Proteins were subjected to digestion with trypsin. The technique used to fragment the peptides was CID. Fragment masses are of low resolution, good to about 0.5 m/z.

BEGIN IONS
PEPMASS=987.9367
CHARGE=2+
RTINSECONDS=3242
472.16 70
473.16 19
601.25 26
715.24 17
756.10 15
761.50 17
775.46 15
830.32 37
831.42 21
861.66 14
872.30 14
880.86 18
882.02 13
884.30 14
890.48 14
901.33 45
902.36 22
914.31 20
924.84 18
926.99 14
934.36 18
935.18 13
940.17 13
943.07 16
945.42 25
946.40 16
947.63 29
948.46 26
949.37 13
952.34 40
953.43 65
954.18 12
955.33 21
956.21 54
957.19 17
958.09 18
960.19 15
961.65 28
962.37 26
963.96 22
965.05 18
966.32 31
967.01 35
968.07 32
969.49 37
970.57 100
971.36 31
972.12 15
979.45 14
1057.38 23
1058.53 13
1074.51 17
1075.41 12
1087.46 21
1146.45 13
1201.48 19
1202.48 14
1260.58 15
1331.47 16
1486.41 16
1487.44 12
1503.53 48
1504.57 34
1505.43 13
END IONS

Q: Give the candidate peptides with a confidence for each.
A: TLTEEAENWADNEPNNK
Confidence in the match: 0.99

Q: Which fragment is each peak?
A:
472.16,y4
473.16,y4 isotope
601.25,y5
715.24,y6
830.32,y7
831.42,y7 isotope
880.86,y15++
884.30,y8-NH3
901.33,y8
902.36,y8 isotope
1057.38,b9-NH3
1058.53,b9-NH3 isotope
1074.51,b9
1075.41,b9 isotope
1087.46,y9
1201.48,y10
1202.48,y10 isotope
1260.58,b11
1503.53,b13
1504.57,b13 isotope